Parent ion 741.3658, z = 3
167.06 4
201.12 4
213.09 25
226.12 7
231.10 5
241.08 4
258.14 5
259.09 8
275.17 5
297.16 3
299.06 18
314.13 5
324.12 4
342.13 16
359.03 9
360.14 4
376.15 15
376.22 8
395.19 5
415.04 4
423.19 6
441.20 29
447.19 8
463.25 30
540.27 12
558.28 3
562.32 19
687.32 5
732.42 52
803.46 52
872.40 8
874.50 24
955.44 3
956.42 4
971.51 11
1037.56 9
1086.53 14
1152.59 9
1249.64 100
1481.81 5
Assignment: EETVVENATPDYAAGLVSTQK (confident)
Modified residues: none | Chemical formula: C95H152N24O37 | Calculated mass: 2221.0750 Da | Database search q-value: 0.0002 | Protein: Negative elongation factor A (Nelfa, Q8BG30) | Protein positions: 289-309 | Species: Mus musculus
Marked peaks: 275.17 [y2], 376.22 [y3], 463.25 [y4], 562.32 [y5], 732.42 [y7], 803.46 [y8], 874.50 [y9], 1037.56 [y10], 1152.59 [y11], 1249.64 [y12], 259.09 [b2], 360.14 [b3], 558.28 [b5], 687.32 [b6], 872.40 [b8], 258.14 [y2-NH3], 241.08 [b2-H2O], 342.13 [b3-H2O], 441.20 [b4-H2O], 540.27 [b5-H2O], 955.44 [b9-H2O], 956.42 [b9-NH3], 231.10 [a2], 201.12 [int. TV], 213.09 [int. PD], 376.15 [int. PDY], 447.19 [int. PDYA]

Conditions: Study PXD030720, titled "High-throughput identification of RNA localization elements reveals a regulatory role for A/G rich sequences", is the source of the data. The biological material was derived from Mus musculus. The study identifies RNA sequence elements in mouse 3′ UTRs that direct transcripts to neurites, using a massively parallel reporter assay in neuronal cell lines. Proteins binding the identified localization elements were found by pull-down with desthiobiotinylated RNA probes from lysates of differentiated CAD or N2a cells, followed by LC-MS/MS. Sample details: material: RNA pull-down eluate from differentiated neuronal cell lysate; extract: desthiobiotinylated RNA affinity purification. Protease: trypsin. These spectra were measured on Q Exactive HF. Fragment m/z values are singly charged equivalents where a charge could be assigned, and as recorded otherwise.